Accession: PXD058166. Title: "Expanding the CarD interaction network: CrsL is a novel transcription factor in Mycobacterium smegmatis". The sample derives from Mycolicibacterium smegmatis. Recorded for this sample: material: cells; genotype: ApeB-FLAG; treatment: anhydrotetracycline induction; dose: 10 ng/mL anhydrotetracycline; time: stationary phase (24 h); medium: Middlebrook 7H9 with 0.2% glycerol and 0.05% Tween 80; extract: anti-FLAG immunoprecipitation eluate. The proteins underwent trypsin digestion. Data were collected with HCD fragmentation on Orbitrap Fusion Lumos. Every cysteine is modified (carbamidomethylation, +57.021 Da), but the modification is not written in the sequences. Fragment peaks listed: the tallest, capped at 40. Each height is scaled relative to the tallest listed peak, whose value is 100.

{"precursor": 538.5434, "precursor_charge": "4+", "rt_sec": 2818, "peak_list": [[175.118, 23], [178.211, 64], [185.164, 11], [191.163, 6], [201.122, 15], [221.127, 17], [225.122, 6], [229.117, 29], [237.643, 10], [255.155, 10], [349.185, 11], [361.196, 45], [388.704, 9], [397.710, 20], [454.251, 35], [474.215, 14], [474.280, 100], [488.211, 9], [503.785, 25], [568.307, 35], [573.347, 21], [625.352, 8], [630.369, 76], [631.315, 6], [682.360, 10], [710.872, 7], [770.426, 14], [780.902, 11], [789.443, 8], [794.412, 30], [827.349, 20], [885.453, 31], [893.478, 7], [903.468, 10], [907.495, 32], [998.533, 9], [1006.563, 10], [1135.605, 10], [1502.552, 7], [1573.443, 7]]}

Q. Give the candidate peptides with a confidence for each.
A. AKHGISAEIVEIDGTGVLWR, probability 99%

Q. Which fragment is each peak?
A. y1 = 175.118, y2 = 361.196, y3 = 474.280, y3++ = 237.643, y4 = 573.347, y5 = 630.369, y8 = 903.468, b8 = 794.412, b8++ = 397.710, b9 = 907.495, b9++ = 454.251, b10 = 1006.563, b10++ = 503.785, b11 = 1135.605, b11++ = 568.307, b13++ = 682.360, b14++ = 710.872, y7-H2O = 770.426, y8-H2O = 885.453, y9-H2O = 998.533, b8-H2O++ = 388.704, b16-H2O++ = 780.902, int. IS = 201.122, int. VE = 229.117

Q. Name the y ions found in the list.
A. y1, y2, y3, y4, y5 and y8.

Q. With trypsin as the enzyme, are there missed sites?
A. Yes; the enzyme missed 1, after K2.

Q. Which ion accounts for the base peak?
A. Assignment for m/z 474.280: y3, i.e. the last 3 residues (LWR), charge 1+.